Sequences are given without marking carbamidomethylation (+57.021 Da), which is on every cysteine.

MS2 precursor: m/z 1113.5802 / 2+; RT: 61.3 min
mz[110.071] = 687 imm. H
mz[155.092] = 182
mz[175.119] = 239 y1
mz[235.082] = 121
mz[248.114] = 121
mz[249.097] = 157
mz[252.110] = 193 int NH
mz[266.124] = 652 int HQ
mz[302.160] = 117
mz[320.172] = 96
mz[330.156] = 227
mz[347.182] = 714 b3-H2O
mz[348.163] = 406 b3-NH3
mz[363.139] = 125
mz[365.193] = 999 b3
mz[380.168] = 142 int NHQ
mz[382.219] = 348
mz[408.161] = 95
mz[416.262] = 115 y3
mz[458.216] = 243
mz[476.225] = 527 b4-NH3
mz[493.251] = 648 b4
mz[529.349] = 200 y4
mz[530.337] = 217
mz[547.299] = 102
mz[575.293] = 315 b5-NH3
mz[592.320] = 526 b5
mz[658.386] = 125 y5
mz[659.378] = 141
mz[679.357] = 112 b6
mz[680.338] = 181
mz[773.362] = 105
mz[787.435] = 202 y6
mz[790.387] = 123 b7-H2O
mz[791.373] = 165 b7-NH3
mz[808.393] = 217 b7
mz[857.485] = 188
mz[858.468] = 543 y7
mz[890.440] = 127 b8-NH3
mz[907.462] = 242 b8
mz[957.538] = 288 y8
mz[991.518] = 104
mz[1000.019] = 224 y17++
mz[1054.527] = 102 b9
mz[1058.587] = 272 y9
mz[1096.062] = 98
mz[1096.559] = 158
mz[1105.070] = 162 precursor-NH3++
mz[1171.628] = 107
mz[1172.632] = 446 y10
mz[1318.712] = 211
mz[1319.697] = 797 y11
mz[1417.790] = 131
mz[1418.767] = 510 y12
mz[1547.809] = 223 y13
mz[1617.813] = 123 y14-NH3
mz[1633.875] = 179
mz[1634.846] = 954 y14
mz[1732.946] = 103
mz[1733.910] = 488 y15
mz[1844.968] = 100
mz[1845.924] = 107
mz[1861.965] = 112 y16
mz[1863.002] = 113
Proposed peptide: LNHQVSEVFNTVAQ[Deamidated]ELLQR (95%)
Molecular formula: C97H156N28O32
Precursor error: +0.8 ppm
Bonds covered: 16 of 18
Protein match: Ras-related protein Rab-17 (RAB17, Q9H0T7)
Organism: Homo sapiens
Measured neutral mass: 2225.146 Da

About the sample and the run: The sample is from Homo sapiens. Cleavage enzyme: trypsin. Fragmented by HCD.